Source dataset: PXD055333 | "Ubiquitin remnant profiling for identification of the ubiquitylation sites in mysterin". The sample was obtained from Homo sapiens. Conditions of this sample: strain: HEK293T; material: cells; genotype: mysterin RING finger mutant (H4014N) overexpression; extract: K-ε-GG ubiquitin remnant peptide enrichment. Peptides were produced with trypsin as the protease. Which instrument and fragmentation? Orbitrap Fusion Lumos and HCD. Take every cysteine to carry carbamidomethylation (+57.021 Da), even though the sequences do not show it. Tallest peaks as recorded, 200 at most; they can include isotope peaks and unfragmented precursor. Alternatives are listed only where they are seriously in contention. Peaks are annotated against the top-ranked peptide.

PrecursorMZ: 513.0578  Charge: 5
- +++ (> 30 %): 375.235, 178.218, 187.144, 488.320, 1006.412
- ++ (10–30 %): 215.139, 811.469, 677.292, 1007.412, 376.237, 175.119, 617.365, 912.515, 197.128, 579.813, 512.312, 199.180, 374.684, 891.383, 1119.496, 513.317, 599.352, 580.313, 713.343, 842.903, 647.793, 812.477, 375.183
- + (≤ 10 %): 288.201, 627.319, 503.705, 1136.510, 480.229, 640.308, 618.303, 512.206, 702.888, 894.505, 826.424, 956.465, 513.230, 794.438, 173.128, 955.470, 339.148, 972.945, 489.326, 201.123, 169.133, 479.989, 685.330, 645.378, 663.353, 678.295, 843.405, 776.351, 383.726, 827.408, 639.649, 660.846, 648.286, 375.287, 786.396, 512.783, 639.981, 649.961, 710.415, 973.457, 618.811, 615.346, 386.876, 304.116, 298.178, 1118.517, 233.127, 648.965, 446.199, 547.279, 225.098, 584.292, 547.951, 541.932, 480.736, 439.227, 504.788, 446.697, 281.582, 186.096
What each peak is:
175.119: y1+ +R
288.201: y2+ +I
375.235: y3+ +S
488.320: y4+ +I
617.365: y5+ +E
677.292: b5+
339.148: b5++
776.351: b6+ +V
891.383: b7+ +D
446.199: b7++
1006.412: b8+ +D
503.705: b8++
1119.496: b9+ +I
842.903: b13++
972.945: b15++ +PY
648.965: b15+++
599.352: y5-H2O+
376.237: y3+ isotope
446.697: b7++ isotope
489.326: y4+ isotope
678.295: b5+ isotope
843.405: b13++ isotope
1007.412: b8+ isotope
Ranked matches: {"FEREDVDDIK[+114.0429]VHSPYEISIR": "99%"}
Modifications: a diglycine remnant of ubiquitin on K10
Molecular formula: C112H173N31O38
Mass error: -1.2 ppm
Bonds covered: 11 of 19
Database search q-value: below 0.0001
Source protein: Synaptosomal-associated protein 47 (SNAP47, Q5SQN1)
Residues: 295-314
Organism: Homo sapiens
Order not fixed by the main ion series: F1-D5, K10-S13, P14-Y15